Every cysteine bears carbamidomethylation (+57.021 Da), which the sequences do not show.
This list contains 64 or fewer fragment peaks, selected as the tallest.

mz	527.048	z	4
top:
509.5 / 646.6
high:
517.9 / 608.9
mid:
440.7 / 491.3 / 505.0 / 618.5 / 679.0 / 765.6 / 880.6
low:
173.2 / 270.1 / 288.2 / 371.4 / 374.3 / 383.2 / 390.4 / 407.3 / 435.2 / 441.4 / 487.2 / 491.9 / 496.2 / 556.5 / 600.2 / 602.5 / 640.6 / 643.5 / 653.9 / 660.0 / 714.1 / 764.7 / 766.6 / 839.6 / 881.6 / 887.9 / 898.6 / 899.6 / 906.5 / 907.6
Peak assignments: [(643.5, "y6"), (556.5, "y10^2"), (371.4, "y10^3"), (600.2, "y11^2 +S"), (714.1, "y13^2 +PM"), (608.9, "y17^3"), (646.6, "y18^3 +I"), (679.0, "y19^3 +P")]
Top candidate: APIGRPSPMSPWGKPTLGKK [strong, 90%]
Mods: none; Chemical formula: C96H157N27O24S; Explained intensity: 30%; Backbone bonds with an ion: 7 of 19; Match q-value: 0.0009; Measured neutral mass: 2104.163 Da; Order taken from the database: G4-S7, P8-M9, P11-K14, P15-K20

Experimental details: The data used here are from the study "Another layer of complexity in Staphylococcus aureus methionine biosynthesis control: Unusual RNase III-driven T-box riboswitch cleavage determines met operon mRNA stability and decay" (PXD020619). The sample was prepared from Staphylococcus aureus subsp. aureus str. Newman. Sample details: strain: Newman; material: cells; medium: chemically defined medium without methionine; treatment: methionine addition after methionine deprivation; dose: 10 mM methionine. Protease: trypsin. Fragment m/z values are accurate only to about 0.5.